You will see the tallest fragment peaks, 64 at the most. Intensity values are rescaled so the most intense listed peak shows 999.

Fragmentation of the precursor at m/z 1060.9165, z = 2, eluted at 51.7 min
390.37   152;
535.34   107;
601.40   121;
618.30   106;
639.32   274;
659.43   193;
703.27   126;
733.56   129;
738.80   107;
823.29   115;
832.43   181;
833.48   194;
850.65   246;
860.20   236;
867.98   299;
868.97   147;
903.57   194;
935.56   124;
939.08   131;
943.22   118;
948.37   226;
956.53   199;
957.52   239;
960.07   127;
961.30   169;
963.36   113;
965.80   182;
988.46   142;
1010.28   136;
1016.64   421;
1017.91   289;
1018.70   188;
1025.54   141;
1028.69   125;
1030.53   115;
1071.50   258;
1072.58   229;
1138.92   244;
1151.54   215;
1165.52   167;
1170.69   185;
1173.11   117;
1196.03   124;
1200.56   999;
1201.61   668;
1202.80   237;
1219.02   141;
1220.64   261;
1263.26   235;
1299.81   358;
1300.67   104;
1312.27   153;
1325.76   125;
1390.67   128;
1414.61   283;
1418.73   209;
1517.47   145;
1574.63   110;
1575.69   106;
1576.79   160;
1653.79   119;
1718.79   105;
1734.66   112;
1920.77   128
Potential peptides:
#1 SLGEC(cam)C(cam)DVEDS(fo)TTC(cam)FNAK | 50%
#2 SLGEC(cam)C(cam)DVEDST(fo)TC(cam)FNAK | 20%
#3 SLGEC(cam)C(cam)DVEDSTT(fo)C(cam)FNAK | 20%
Localization is not certain.
Protein's organism: Homo sapiens; Observed mass: 2119.818 Da
Fragment assignments under the best match:
- y5, 639.32
- y14++, 867.98
- y8, 956.53
- y9, 1071.50
- b10, 1165.52
- y10, 1200.56
- y10 13C, 1201.61
- y11, 1299.81
- y11 13C, 1300.67
- y12, 1414.61
- y13, 1574.63
- y13 13C, 1575.69
- y14, 1734.66
- y16, 1920.77

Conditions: The sample was obtained from Homo sapiens. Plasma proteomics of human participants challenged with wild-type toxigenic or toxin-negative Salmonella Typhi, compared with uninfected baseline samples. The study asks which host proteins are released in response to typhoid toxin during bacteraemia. Plasma immunodepleted of 14 abundant proteins (MARS-14), acetone precipitated, S-Trap trypsin digestion; nanoLC (125 min gradient, C18) on Orbitrap Elite, label-free quantification with MaxQuant. Recorded for this sample: material: blood plasma, immunodepleted of 14 abundant proteins. The proteins underwent trypsin digestion. Instrument used: LTQ Orbitrap Elite. Fragmentation used: CID. Fragment m/z values are accurate only to about 0.5.